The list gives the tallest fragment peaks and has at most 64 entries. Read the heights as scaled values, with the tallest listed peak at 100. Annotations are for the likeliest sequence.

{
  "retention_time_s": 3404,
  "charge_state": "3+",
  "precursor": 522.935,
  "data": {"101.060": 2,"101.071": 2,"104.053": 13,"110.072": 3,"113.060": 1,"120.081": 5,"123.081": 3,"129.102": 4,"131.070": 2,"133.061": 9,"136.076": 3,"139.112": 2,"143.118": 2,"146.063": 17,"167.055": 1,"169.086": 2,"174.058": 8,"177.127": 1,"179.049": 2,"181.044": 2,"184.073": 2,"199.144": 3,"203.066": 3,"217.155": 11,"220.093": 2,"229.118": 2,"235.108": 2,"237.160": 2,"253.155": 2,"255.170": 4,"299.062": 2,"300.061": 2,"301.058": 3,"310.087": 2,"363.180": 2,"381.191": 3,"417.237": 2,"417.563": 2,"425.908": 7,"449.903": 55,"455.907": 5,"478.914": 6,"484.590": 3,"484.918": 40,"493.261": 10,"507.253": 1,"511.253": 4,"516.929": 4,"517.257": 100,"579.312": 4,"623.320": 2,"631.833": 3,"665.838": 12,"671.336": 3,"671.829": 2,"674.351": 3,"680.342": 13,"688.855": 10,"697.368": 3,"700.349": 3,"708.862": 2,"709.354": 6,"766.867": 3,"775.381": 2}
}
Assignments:
517.257  parent-NH3+++
146.063  a1+
104.053  Imm-M
665.838  b10-NH3++
688.855  y11-NH3++
133.061  y1+
174.058  b1+
709.354  b11-NH3++
516.929  parent-H2O+++
631.833  y10-NH3++
136.076  Imm-Y
697.368  y11++
674.351  b10++
203.066  y2-NH3+
708.862  b11-H2O++
220.093  y2+
First choice: [Acetyl]-MNYLRRRLSDSN (0.85)
Calculated mass: 1565.7733 Da | Intensity explained: 45% | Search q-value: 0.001 | Protein: Synapsin-1 (Syn1, O88935) | Residues: 1-12 | Protein's organism: Mus musculus | Neutral mass: 1565.783 Da

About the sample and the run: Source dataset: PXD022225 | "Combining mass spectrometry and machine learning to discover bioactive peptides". Source species: Mus musculus. Sample conditions: material: brain; strain: C57BL/KS; genotype: Lepr db/+; health: lean control; time: age 15 weeks. The peptides were not produced by a protease digestion step. Fragmentation was carried out by HCD.